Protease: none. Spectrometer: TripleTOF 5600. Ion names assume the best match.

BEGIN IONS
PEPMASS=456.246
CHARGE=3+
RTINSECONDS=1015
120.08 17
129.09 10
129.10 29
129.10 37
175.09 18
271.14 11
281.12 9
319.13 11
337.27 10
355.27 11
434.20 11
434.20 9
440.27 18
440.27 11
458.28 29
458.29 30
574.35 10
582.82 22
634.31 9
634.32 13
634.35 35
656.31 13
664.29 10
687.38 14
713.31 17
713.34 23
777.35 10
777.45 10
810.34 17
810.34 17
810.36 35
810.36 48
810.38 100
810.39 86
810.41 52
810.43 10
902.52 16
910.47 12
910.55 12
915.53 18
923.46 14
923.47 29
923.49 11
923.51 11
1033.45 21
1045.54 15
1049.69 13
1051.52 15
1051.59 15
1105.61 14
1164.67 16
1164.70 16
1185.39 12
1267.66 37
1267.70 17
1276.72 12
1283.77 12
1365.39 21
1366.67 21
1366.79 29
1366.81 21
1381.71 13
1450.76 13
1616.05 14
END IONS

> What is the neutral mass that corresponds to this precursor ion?
The m/z less the proton mass (1.00728), all multiplied by 3, is 1365.716 Da.

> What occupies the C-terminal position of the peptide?
Lysine, written K.

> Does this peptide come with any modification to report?
No, none.

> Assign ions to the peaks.
y6 656.31, y7 +G 713.34, y8 +P 810.38, y9 +L 923.47, y10 +K 1051.59, y11 +L 1164.67, y11^2 582.82, y12 +C 1267.66, y12^2 634.32, y1-H2O 129.10, a2 175.09, internal LKL 355.27, internal CLKL 458.28

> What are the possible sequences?
VCLKLPGGSYMAK, secure